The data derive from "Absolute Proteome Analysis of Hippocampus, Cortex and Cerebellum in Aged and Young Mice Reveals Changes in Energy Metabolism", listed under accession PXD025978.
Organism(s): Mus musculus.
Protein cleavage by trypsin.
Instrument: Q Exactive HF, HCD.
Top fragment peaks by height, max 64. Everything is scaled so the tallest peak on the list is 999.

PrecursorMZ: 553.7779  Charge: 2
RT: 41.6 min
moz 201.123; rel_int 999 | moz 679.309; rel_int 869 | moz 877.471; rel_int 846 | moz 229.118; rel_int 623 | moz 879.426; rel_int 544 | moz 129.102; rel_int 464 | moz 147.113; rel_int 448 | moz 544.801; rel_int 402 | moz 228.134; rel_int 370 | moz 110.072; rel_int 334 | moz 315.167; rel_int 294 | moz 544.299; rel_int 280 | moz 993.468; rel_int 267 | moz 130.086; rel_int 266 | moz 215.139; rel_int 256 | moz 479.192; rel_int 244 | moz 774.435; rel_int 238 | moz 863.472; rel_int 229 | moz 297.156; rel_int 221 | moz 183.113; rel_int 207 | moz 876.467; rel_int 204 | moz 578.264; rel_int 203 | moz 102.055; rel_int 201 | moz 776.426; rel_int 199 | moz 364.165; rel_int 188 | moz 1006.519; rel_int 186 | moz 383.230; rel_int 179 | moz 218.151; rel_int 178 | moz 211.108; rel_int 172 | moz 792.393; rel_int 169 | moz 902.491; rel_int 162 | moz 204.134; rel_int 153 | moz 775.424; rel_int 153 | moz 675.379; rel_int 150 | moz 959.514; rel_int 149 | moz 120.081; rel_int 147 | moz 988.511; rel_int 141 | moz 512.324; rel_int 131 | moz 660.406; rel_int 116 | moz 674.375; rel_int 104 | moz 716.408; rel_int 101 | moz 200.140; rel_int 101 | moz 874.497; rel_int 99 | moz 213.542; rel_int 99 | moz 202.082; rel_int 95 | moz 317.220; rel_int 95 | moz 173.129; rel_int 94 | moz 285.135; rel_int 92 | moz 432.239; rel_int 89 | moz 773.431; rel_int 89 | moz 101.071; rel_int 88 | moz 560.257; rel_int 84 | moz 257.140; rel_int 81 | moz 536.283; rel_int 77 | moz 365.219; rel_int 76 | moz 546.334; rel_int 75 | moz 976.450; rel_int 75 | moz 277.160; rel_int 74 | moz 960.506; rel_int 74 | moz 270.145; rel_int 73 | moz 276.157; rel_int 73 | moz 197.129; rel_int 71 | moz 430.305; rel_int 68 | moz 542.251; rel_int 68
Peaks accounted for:
y1 +K 147.113
y3 +NC 364.165
y4 +D 479.192
y5 +V 578.264
y6 +T 679.309
y7 +I 792.393
y8 +S 879.426
y9 +N 993.468
b2 +IN 228.134
b3 +S 315.167
y1-H2O 129.102
y1-NH3 130.086
y9-NH3 976.450
b2-NH3 211.108
b3-H2O 297.156
a2 200.140
Proposed peptide: INSITVDNCK
P(correct): 0.99
Modified residues: none; Matched intensity: 36%; Source protein: Adenylyl cyclase-associated protein 1 (Cap1, P40124); Order not fixed by the main ion series: N8-C9
Probable co-eluting peptide: VETTEDLVAK, 2+, precursor 552.79. Ions: y2 218.151, b2 229.118, y3 317.220, y4 430.305, b5 560.257, y6 674.375, y7 775.424, y8 876.467